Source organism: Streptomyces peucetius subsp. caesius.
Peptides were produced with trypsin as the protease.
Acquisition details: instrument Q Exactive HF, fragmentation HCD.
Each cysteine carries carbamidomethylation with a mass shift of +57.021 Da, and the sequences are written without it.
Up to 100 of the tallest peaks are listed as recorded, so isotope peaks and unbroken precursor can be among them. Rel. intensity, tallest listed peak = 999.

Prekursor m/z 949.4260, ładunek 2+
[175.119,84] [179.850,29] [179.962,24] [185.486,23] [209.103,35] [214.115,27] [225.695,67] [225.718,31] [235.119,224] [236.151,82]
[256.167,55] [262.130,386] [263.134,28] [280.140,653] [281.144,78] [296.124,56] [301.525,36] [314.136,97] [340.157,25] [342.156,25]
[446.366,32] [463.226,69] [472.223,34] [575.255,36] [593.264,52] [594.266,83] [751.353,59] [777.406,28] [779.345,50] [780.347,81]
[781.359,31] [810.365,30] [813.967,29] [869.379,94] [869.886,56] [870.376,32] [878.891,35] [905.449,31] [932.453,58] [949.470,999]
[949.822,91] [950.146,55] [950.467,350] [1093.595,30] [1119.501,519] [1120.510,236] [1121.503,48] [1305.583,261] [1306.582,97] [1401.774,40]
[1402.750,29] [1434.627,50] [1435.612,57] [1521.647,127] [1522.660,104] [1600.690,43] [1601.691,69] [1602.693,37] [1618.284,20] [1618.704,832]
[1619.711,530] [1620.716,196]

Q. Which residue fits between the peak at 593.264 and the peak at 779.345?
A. Here the gap is 186.081, a match for tryptophan (W) with its residue mass of 186.079.

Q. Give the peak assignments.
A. 175.119 = y1 +R; 463.226 = y4 +SNS; 594.266 = y5 +M; 780.347 = y6 +W; 1119.501 = y9 +PNQ; 1305.583 = y10 +W; 1434.627 = y11 +E; 1521.647 = y12 +S; 1618.704 = y13 +P; 280.140 = b3 +AAH; 593.264 = b6 +PSE; 779.345 = b7 +W; 1435.612 = b12; 1600.690 = y13-H2O; 1601.691 = y13-NH3; 869.379 = y14-H2O(2+); 262.130 = b3-H2O; 575.255 = b6-H2O; 751.353 = a7; 209.103 = int. AH; 235.119 = int. HP; 296.124 = int. PSE-H2O; 314.136 = int. PSE; 263.134 = b3-H2O isotope; 281.144 = b3 isotope; 869.886 = y14-H2O(2+) isotope; 1120.510 = y9 isotope; 1306.582 = y10 isotope; 1522.660 = y12 isotope; 1602.693 = y13-NH3 isotope; 1619.711 = y13 isotope; 1620.716 = y13 2nd isotope

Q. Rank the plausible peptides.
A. {"AAHPSEWPNQWMSNSR": "99%"}

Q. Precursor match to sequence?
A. The calculated m/z is 949.4236, so the error is +2.6 ppm.

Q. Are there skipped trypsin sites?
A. Zero missed sites.

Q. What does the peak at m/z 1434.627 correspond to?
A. m/z 1434.627: y11, the last 11 residues (EWPNQWMSNSR), charge 1+.

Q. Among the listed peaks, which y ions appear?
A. y1, y4, y5, y6, y9, y10, y11, y12 and y13.